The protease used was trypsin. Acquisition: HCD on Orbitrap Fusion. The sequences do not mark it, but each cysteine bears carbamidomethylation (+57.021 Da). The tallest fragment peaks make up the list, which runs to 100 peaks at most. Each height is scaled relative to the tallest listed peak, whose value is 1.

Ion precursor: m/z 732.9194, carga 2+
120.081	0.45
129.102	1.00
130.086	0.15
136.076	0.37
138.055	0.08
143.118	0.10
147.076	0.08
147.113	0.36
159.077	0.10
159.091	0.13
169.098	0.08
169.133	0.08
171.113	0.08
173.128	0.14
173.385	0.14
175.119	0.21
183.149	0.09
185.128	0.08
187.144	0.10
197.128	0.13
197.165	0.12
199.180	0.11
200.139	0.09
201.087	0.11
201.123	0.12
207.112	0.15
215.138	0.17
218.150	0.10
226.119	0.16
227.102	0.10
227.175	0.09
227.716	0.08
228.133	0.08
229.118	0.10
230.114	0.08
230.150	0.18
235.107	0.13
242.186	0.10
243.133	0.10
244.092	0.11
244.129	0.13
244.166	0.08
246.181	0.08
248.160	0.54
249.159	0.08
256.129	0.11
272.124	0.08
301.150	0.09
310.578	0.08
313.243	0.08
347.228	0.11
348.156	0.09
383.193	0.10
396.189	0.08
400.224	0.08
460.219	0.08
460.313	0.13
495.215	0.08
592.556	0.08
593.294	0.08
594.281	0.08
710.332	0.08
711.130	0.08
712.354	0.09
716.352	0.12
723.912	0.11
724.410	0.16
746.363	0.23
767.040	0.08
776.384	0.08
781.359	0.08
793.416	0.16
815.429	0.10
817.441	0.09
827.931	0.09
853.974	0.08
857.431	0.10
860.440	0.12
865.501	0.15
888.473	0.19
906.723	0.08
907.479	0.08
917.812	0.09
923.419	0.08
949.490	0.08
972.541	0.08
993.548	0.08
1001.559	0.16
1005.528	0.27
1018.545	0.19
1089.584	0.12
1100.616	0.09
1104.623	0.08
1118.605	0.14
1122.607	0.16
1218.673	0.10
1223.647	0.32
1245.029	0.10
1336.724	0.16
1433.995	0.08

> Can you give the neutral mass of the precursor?
The calculation (m/z − 1.00728) × 2 returns 1463.824 Da.

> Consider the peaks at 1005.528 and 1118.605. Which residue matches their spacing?
Observed 113.077, residue mass 113.084, matched to leucine or isoleucine (L/I).

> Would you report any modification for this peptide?
No modifications to list.

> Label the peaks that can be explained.
* 147.113 = y1
* 248.160 = y2
* 347.228 = y3
* 460.313 = y4
* 865.501 = y7
* 993.548 = y8
* 1122.607 = y9
* 1223.647 = y10
* 1336.724 = y11
* 242.186 = b2
* 1005.528 = b8
* 1118.605 = b9
* 129.102 = y1-18
* 130.086 = y1-17
* 230.150 = y2-18
* 746.363 = b6-17
* 723.912 = precursor-18^2
* 724.410 = precursor-17^2
* 136.076 = immonium Y

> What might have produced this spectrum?
KLTEQYLELVTK
Confidence: almost certain, 99%

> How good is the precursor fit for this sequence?
The theoretical m/z is 732.9190, which gives an error of +0.5 ppm.

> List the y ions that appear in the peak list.
y1, y2, y3, y4, y7, y8, y9, y10 and y11.